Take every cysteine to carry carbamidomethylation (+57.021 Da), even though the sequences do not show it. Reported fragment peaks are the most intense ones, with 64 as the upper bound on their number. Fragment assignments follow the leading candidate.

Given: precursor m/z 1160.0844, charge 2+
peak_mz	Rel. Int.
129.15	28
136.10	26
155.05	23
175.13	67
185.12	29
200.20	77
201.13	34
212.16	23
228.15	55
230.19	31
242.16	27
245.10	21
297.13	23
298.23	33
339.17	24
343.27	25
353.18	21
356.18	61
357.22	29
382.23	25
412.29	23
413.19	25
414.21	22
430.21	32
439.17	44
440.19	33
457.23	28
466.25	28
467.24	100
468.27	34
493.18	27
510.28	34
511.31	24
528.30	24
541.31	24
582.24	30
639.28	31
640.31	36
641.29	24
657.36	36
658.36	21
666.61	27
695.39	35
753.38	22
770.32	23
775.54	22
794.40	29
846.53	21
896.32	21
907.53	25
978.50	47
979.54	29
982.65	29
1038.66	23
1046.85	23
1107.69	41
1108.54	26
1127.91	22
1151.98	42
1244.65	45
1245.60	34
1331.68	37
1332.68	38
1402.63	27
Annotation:
136.10: Imm-Y
175.13: y1
200.20: a2
228.15: b2
339.17: b3-NH3
356.18: b3
439.17: b4-H2O
457.23: b4
467.24: y3
468.27: y3+i
510.28: b5-H2O
528.30: b5
582.24: y4
639.28: b6-H2O
640.31: b6-NH3
657.36: b6
666.61: y11²⁺
695.39: y5
753.38: b7-NH3
770.32: b7
775.54: y13²⁺
794.40: y6
907.53: y7
978.50: y8
979.54: y8+i
982.65: y17²⁺
1046.85: y18²⁺
1107.69: y9
1108.54: y9+i
1244.65: y10
1245.60: y10+i
1331.68: y11
1332.68: y11+i
1402.63: y12
Rank 1: NLQTAEIFASHEALVLDYER (99%)
Molecular formula: C103H159N27O34
Calculated mass: 2318.1543 Da
Intensity explained: 62%
From protein: Phospho-2-dehydro-3-deoxyheptonate aldolase AroG (aroG, A0R033)
Location: 237-256
Protein's organism: Mycolicibacterium smegmatis
Neutral mass: 2318.154 Da
Order not fixed by the main ion series: N1-L2, Y18-E19

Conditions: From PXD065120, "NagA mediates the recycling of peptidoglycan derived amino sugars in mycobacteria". Derived from Mycolicibacterium smegmatis. The sample: material: whole cells; medium: Middlebrook 7H9; time: mid-exponential phase (OD600 0.8); genotype: nagA deletion mutant. Proteins were digested with trypsin. Analysis was carried out on Orbitrap Fusion. The fragment scans are low resolution (about ±0.5 m/z).